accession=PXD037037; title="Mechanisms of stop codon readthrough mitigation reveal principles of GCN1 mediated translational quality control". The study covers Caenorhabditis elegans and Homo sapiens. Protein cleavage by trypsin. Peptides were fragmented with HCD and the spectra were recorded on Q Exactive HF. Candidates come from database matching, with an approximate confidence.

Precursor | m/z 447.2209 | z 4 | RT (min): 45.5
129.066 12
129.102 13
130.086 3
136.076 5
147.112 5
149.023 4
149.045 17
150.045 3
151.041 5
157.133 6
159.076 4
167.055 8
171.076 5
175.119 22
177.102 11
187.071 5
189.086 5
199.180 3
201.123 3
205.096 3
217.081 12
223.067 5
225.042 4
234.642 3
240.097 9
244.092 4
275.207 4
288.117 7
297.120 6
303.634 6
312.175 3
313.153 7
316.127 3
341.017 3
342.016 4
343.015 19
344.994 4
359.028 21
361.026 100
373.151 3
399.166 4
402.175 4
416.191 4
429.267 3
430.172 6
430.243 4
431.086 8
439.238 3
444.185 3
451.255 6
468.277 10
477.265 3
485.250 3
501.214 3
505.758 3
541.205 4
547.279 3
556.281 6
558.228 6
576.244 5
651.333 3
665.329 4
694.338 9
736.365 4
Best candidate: EQGFGGVTDAIGADHRR [0.90]
PTMs: none; Elemental formula: C74H116N26O26; Calculated mass: 1784.8554 Da; Intensity explained: 23%; Bonds covered: 6 of 16; Species: Homo sapiens; Stretches of unproven order: E1-G3, F4-G6, D9-D14, H15-R16
Marked peaks: 175.119: y1, 234.642: y3++, 240.097: b2-H2O, 244.092: internal-GAD, 288.117: internal-TDA, 297.120: b3-H2O, 439.238: y8-H2O++, 444.185: b4-H2O, 451.255: y3-NH3, 468.277: y3, 505.758: y9++, 547.279: y10-H2O++, 556.281: y10++, 558.228: b6-H2O, 576.244: b6, 694.338: y6-NH3, 736.365: y14++